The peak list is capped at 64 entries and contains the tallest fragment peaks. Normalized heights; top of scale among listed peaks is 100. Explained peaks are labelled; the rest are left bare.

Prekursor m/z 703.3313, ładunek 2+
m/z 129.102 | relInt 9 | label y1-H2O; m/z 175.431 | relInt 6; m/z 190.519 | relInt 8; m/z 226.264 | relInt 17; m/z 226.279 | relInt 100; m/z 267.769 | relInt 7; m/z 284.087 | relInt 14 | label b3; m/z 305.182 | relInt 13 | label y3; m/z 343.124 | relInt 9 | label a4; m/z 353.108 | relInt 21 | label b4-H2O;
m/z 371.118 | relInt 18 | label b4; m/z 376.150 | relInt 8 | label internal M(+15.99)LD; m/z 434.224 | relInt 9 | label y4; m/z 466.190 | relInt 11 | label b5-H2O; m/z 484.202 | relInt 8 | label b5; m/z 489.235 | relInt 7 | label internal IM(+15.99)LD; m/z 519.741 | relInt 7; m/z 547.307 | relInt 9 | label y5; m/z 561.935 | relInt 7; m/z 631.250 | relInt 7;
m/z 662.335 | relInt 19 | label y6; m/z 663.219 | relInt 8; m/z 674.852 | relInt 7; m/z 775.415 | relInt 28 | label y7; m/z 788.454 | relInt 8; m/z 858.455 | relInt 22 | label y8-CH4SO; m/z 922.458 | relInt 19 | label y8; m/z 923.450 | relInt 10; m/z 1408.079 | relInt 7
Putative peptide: AN(-17.03)DSIM(+15.99)LDIETGK (leaning)
Measured neutral mass: 1404.648 Da

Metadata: The study covers Synechocystis sp. PCC 6803 and Chlamydomonas reinhardtii. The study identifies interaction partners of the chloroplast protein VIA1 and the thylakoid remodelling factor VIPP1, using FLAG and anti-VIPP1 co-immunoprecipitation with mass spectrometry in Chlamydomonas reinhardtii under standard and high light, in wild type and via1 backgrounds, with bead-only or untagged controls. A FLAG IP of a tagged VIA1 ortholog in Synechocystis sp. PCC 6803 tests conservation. Sample details: extract: co-immunoprecipitation eluate, in-gel trypsin digest. The digestion used trypsin. Fragmentation by HCD.